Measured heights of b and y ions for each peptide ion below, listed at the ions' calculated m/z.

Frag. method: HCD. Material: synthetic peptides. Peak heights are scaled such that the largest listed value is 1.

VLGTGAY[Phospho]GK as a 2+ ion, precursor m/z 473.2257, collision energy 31
147.113 | 0.060 "y(1)"
204.134 | 0.040 "y(2)"
213.160 | 0.270 "b(2)"
270.181 | 0.050 "b(3)"
338.639 | 0.030 "y(6)^2"
423.691 | 0.020 "y(8)^2"
447.164 | 0.210 "y(3)"
518.201 | 0.100 "y(4)"
575.223 | 0.370 "y(5)"
676.270 | 0.170 "y(6)"
733.292 | 1.000 "y(7)"
846.376 | 0.160 "y(8)"

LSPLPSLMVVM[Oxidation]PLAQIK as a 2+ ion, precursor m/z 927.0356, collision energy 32
147.113 | 0.163 "y(1)"
201.123 | 0.141 "b(2)"
260.197 | 0.174 "y(2)"
298.176 | 0.815 "b(3)"
388.255 | 0.109 "y(3)"
411.260 | 0.185 "b(4)"
459.293 | 0.163 "y(4)"
508.313 | 0.087 "b(5)"
595.345 | 0.054 "b(6)"
669.429 | 0.880 "y(6)"
708.429 | 0.054 "b(7)"
721.909 | 0.598 "y(13)^2"
778.451 | 0.043 "y(14)^2"
816.465 | 0.500 "y(7)"
826.978 | 0.076 "y(15)^2"
915.533 | 0.630 "y(8)"
1014.602 | 0.446 "y(9)"
1037.606 | 0.054 "b(10)"
1145.642 | 0.522 "y(10)"
1258.726 | 0.109 "y(11)"
1345.758 | 0.185 "y(12)"
1442.811 | 1.000 "y(13)"
1555.895 | 0.076 "y(14)"

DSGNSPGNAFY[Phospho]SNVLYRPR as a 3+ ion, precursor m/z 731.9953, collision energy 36
175.119 | 0.200 "y(1)"
203.066 | 0.310 "b(2)"
260.088 | 0.070 "b(3)"
272.172 | 0.590 "y(2)"
296.172 | 0.030 "y(4)^2"
352.714 | 0.150 "y(5)^2"
374.131 | 0.150 "b(4)"
402.248 | 0.040 "y(6)^2"
428.273 | 0.210 "y(3)"
459.269 | 0.070 "y(7)^2"
461.163 | 0.260 "b(5)"
502.785 | 0.320 "y(8)^2"
591.336 | 0.270 "y(4)"
624.300 | 0.250 "y(9)^2"
697.834 | 0.450 "y(10)^2"
704.420 | 0.600 "y(5)"
733.353 | 0.570 "y(11)^2"
790.375 | 0.320 "y(12)^2"
803.489 | 0.100 "y(6)"
818.885 | 0.810 "y(13)^2"
867.412 | 1.000 "y(14)^2"
910.928 | 0.170 "y(15)^2"
917.532 | 0.060 "y(7)"
996.460 | 0.070 "y(17)^2"
1004.564 | 0.220 "y(8)"
1247.593 | 0.180 "y(9)"
1394.662 | 0.110 "y(10)"
1465.699 | 0.020 "y(11)"

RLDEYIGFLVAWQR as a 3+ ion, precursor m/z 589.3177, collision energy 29
175.119 | 0.110 "y(1)"
303.178 | 0.070 "y(2)"
330.185 | 0.060 "y(5)^2"
385.219 | 0.020 "b(3)"
386.727 | 0.040 "y(6)^2"
395.708 | 0.030 "b(6)^2"
424.219 | 0.130 "b(7)^2"
489.257 | 0.470 "y(3)"
497.753 | 0.160 "b(8)^2"
514.262 | 0.080 "b(4)"
554.295 | 0.110 "b(9)^2"
560.294 | 1.000 "y(4)"
603.830 | 0.030 "b(10)^2"
659.362 | 0.860 "y(5)"
677.325 | 0.380 "b(5)"
772.446 | 0.270 "y(6)"
790.409 | 0.170 "b(6)"
847.431 | 0.590 "b(7)"
919.515 | 0.060 "y(7)"
976.536 | 0.210 "y(8)"
994.499 | 0.590 "b(8)"
1107.583 | 0.330 "b(9)"
1277.689 | 0.020 "b(11)"

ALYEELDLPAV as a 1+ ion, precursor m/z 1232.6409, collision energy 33
185.128 | 0.460 "b(2)"
189.123 | 0.050 "y(2)"
286.176 | 1.000 "y(3)"
348.192 | 0.800 "b(3)"
399.260 | 0.270 "y(4)"
477.234 | 0.880 "b(4)"
514.287 | 0.070 "y(5)"
606.277 | 0.970 "b(5)"
627.371 | 0.040 "y(6)"
719.361 | 0.380 "b(6)"
834.388 | 0.660 "b(7)"
947.472 | 0.040 "b(8)"

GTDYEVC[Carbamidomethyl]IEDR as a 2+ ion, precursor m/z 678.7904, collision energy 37
159.076 | 0.140 "b(2)"
175.119 | 0.690 "y(1)"
274.103 | 0.170 "b(3)"
290.146 | 0.340 "y(2)"
419.188 | 0.190 "y(3)"
437.167 | 0.030 "b(4)"
532.273 | 0.200 "y(4)"
665.278 | 0.040 "b(6)"
692.303 | 0.820 "y(5)"
791.372 | 1.000 "y(6)"
920.414 | 0.650 "y(7)"
1067.435 | 0.030 "b(9)"
1083.478 | 0.280 "y(8)"
1198.505 | 0.200 "y(9)"

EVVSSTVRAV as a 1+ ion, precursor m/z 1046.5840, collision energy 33
229.118 | 0.360 "b(2)"
328.187 | 0.530 "b(3)"
345.224 | 0.160 "y(3)"
415.219 | 0.300 "b(4)"
444.293 | 0.300 "y(4)"
502.251 | 0.080 "b(5)"
545.341 | 0.140 "y(5)"
603.298 | 0.160 "b(6)"
632.373 | 0.150 "y(6)"
702.367 | 0.180 "b(7)"
719.405 | 0.110 "y(7)"
818.473 | 0.100 "y(8)"
858.468 | 1.000 "b(8)"
917.541 | 0.720 "y(9)"
929.505 | 0.270 "b(9)"

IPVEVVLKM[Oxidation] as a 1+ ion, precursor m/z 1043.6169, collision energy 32
166.053 | 0.030 "y(1)"
211.144 | 0.060 "b(2)"
294.148 | 0.180 "y(2)"
310.213 | 0.070 "b(3)"
407.232 | 0.170 "y(3)"
439.255 | 0.380 "b(4)"
506.301 | 0.140 "y(4)"
538.324 | 0.720 "b(5)"
605.369 | 0.050 "y(5)"
637.392 | 1.000 "b(6)"
734.412 | 0.030 "y(6)"
750.476 | 0.260 "b(7)"
878.571 | 0.130 "b(8)"
930.533 | 0.040 "y(8)"

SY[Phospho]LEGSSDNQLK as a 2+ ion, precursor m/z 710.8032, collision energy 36
147.113 | 0.070 "y(1)"
260.197 | 0.040 "y(2)"
331.069 | 1.000 "b(2)"
388.255 | 0.030 "y(3)"
444.153 | 0.180 "b(3)"
502.298 | 0.090 "y(4)"
573.196 | 0.020 "b(4)"
617.325 | 0.030 "y(5)"
704.357 | 0.070 "y(6)"
791.389 | 0.060 "y(7)"
848.411 | 0.320 "y(8)"
977.453 | 0.170 "y(9)"
1090.537 | 0.130 "y(10)"

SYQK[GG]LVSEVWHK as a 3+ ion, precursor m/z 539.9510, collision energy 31
147.113 | 0.110 "y(1)"
251.103 | 0.210 "b(2)"
284.172 | 0.240 "y(2)"
285.163 | 0.050 "y(4)^2"
311.153 | 0.050 "b(4)^2"
349.685 | 0.020 "y(5)^2"
367.695 | 0.040 "b(5)^2"
379.161 | 0.090 "b(3)"
393.201 | 0.180 "y(6)^2"
417.229 | 0.020 "b(6)^2"
442.735 | 0.090 "y(7)^2"
470.251 | 0.260 "y(3)"
499.277 | 0.040 "y(8)^2"
569.319 | 0.230 "y(4)"
620.346 | 0.220 "y(9)^2"
621.299 | 0.120 "b(4)"
684.375 | 0.190 "y(10)^2"
698.362 | 0.170 "y(5)"
734.383 | 0.340 "b(5)"
765.907 | 0.040 "y(11)^2"
785.394 | 1.000 "y(6)"
833.452 | 0.050 "b(6)"
884.462 | 0.280 "y(7)"
920.484 | 0.010 "b(7)"
997.547 | 0.100 "y(8)"
1049.526 | 0.020 "b(8)"

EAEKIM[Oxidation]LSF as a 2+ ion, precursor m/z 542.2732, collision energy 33
166.086 | 1.000 "y(1)"
201.087 | 0.090 "b(2)"
253.118 | 0.670 "y(2)"
366.202 | 0.030 "y(3)"
458.225 | 0.030 "b(4)"
477.752 | 0.020 "y(8)^2"
513.238 | 0.040 "y(4)"
571.309 | 0.070 "b(5)"
718.344 | 0.180 "b(6)"
754.417 | 0.090 "y(6)"
831.428 | 0.130 "b(7)"
883.459 | 0.120 "y(7)"
918.460 | 0.060 "b(8)"
954.496 | 0.030 "y(8)"